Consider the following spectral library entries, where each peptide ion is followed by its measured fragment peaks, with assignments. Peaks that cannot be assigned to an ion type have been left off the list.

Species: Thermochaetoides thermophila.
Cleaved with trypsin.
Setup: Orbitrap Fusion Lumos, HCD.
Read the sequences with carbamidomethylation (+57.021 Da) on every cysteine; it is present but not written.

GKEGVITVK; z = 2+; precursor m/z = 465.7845
186.124:46 b(2)
187.071:2 EG internal
197.128:2 IT-H2O internal
201.123:1 TV internal
215.139:2 IT internal
228.171:2 y(2)-H2O
240.134:3 KE-H2O internal
246.181:12 y(2)
258.145:2 KE internal
268.129:2 EGV-H2O internal
270.181:2 GVI internal
286.140:12 EGV internal
297.156:10 b(3)-H2O
315.166:16 b(3)
347.229:25 y(3)
371.229:6 GVIT internal
372.188:2 b(4)
399.224:3 EGVI internal
428.760:3 y(8)-NH3^2
437.274:10 y(8)^2
442.302:2 y(4)-H2O
443.261:3 a(5)
456.779:7 parent-H2O^2
457.273:4 parent-NH3^2
460.313:14 y(4)
471.256:6 b(5)
556.345:2 a(6)
559.381:4 y(5)
566.329:1 b(6)-H2O
584.340:6 b(6)
598.392:1 y(6)-H2O
616.402:48 y(6)
667.377:5 b(7)-H2O
685.387:6 b(7)
727.434:16 y(7)-H2O
745.444:100 y(7)
756.458:1 a(8)
766.444:3 b(8)-H2O
784.456:4 b(8)
Confidence: 0.99